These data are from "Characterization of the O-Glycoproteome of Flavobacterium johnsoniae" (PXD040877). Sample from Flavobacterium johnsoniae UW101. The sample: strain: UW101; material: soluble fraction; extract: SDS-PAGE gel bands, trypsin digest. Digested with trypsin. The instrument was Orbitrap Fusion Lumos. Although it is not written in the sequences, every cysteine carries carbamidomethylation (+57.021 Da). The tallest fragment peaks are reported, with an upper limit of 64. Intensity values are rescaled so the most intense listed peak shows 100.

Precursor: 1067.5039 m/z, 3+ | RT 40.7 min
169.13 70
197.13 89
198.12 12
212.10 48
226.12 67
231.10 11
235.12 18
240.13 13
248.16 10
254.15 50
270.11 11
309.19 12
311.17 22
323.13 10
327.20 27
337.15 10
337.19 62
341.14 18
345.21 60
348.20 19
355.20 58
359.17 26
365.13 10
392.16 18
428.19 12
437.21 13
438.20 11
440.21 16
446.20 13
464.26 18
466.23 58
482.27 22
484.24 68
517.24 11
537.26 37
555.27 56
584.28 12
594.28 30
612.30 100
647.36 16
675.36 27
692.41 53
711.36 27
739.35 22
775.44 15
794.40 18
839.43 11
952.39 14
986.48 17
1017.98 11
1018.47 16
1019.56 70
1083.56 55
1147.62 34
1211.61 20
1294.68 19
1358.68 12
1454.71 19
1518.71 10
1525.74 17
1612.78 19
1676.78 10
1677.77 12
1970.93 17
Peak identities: {"y2 +TK": 248.16, "y3 +P": 345.21, "y4 +H": 482.27, "y6 +PL": 692.41, "y7 +M[Oxidation]": 839.43, "y9 +PF": 1083.56, "y11 +GA": 1211.61, "y12 +F": 1358.68, "y13 +C": 1518.71, "y15 +SA": 1676.78, "y18^2 +PNF": 1017.98, "b2 +[Delta:H(2)C(2)]-VA": 197.13, "b3 +G": 254.15, "b4 +T": 355.20, "b5 +E": 484.24, "b6 +A": 555.27, "b7 +G": 612.30, "b8 +V": 711.36, "y3-H2O": 327.20, "y4-H2O": 464.26, "y7-CH4SO": 775.44, "y9-CH4SO": 1019.56, "y11-CH4SO": 1147.62, "y12-CH4SO": 1294.68, "y13-CH4SO": 1454.71, "y14-CH4SO": 1525.74, "y15-CH4SO": 1612.78, "b4-H2O": 337.19, "b5-H2O": 466.23, "b6-H2O": 537.26, "b7-H2O": 594.28, "b9-H2O": 794.40, "a2": 169.13, "internal PQ-CO": 198.12, "internal PN": 212.10, "internal PQ": 226.12, "internal TE": 231.10, "internal HP": 235.12, "internal PLH": 348.20, "internal PNF": 359.17, "internal CFG": 365.13, "internal PFM[Oxidation]": 392.16, "internal PQPN": 437.21, "internal PNFS": 446.20, "internal PNFSA": 517.24, "internal PQPNF": 584.28, "internal PFM[Oxidation]PLH": 739.35, "y18^2 iso1": 1018.47, "y15 iso1": 1677.77}
Rank 1: [Delta:H(2)C(2)]-VAGTEAGVTEPQPNFSACFGAPFM[Oxidation]PLHPTK - 0.90
Modified residues: an acetaldehyde adduct on the N-terminus and oxidation on M24
Monoisotopic mass: 3199.5107 Da
From protein: Phosphoenolpyruvate carboxykinase (ATP) (pckA, A5FK68)
Residues: 381-410